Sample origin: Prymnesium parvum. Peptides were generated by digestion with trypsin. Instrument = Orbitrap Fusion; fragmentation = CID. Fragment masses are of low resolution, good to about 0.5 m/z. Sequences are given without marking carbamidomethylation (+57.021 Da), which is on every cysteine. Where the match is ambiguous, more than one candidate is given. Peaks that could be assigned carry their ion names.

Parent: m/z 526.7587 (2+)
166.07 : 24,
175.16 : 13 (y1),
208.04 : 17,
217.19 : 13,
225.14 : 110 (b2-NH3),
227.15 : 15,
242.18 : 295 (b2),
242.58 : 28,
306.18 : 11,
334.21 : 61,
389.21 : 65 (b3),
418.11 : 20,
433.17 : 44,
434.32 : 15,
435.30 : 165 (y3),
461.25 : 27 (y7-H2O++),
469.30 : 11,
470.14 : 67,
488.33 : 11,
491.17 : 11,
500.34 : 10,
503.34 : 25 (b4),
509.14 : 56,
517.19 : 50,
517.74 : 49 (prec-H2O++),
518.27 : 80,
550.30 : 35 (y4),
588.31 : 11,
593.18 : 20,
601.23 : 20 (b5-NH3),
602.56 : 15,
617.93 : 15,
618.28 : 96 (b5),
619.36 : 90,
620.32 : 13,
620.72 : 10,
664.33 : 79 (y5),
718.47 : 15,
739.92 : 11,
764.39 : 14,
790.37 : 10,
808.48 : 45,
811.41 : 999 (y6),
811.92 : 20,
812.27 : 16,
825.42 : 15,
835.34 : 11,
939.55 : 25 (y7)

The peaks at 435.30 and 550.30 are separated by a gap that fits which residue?
The peaks are 115.00 apart, matching aspartate (D) with residue mass 115.03.

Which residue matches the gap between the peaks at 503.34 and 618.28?
The interval measures 114.94 and matches aspartate (D), residue mass 115.03.

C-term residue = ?
It is arginine (R).

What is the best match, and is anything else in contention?
- IQFNDPYR (prob. 0.99)

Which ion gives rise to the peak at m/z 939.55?
At m/z 939.55 the ion is y7, which denotes the last 7 residues (QFNDPYR), charge 1+.

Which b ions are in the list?
b2, b3, b4 and b5.

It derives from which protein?
60S ribosomal protein L8 (AB1Y20_016819, A0AB34I923), residues 61 to 68.